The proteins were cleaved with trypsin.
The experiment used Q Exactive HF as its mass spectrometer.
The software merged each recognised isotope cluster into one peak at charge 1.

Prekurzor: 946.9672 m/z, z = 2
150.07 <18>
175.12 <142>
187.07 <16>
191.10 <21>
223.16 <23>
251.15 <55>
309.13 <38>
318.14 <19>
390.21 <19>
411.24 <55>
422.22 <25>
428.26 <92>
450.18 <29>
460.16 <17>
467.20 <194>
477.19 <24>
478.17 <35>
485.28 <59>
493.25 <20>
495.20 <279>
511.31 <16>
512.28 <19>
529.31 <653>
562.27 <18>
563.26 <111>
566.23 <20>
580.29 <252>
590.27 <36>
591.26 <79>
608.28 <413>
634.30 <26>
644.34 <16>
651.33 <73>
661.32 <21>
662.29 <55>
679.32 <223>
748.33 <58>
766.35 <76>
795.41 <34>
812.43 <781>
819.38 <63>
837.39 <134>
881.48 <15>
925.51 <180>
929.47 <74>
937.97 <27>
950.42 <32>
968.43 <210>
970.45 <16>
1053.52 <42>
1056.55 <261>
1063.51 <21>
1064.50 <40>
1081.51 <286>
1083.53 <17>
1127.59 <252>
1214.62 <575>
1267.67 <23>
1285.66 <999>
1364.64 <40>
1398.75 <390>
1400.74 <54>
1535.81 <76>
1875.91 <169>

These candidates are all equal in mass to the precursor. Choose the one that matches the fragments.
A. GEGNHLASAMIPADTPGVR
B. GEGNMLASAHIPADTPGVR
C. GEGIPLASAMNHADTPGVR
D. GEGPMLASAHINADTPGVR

Answer: A, GEGNHLASAMIPADTPGVR.

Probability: 99%
Assigned peaks: y(1) at 175.12; b(2) at 187.07; internal HL-CO at 223.16; internal HL at 251.15; internal GNH at 309.13; y(4)-NH3 at 411.24; internal GNHL at 422.22; y(4) at 428.26; a(5) at 467.20; b(5)-H2O at 477.19; b(5)-NH3 at 478.17; b(5) at 495.20; y(5)-H2O at 511.31; y(5)-NH3 at 512.28; y(5) at 529.31; a(6) at 580.29; b(6)-H2O at 590.27; b(6)-NH3 at 591.26; b(6) at 608.28; y(6) at 644.34; a(7) at 651.33; b(7)-NH3 at 662.29; b(7) at 679.32; b(8)-H2O at 748.33; b(8) at 766.35; y(8)-NH3 at 795.41; y(8) at 812.43; b(9)-H2O at 819.38; b(9) at 837.39; y(9) at 925.51; p-H2O++ at 937.97; b(10)-H2O at 950.42; b(10) at 968.43; a(11) at 1053.52; y(10) at 1056.55; b(11)-H2O at 1063.51; b(11) at 1081.51; y(11) at 1127.59; y(12) at 1214.62; y(13) at 1285.66; b(14) at 1364.64; y(14) at 1398.75; y(15) at 1535.81